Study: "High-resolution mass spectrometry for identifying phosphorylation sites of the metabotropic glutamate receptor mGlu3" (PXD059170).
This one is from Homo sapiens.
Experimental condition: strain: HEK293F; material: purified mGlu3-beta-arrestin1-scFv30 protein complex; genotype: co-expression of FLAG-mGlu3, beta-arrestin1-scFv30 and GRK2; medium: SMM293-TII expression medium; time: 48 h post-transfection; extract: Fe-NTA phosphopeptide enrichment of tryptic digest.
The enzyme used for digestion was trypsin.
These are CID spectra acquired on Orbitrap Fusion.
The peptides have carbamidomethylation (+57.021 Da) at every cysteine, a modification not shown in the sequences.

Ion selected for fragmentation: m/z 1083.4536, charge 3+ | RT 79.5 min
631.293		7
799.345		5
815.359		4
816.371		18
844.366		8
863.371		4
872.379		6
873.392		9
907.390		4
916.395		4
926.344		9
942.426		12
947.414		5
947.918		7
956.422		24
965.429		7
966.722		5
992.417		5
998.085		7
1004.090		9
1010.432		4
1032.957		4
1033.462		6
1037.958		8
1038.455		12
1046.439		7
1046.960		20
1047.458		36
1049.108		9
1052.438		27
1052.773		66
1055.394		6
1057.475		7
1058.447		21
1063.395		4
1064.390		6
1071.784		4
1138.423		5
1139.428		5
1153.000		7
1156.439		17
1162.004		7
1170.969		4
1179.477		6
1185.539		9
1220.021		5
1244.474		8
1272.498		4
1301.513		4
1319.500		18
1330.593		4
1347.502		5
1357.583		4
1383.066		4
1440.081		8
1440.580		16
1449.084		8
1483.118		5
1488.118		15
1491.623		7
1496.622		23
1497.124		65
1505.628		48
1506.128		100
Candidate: unknown
Precursor neutral mass: 3247.339 Da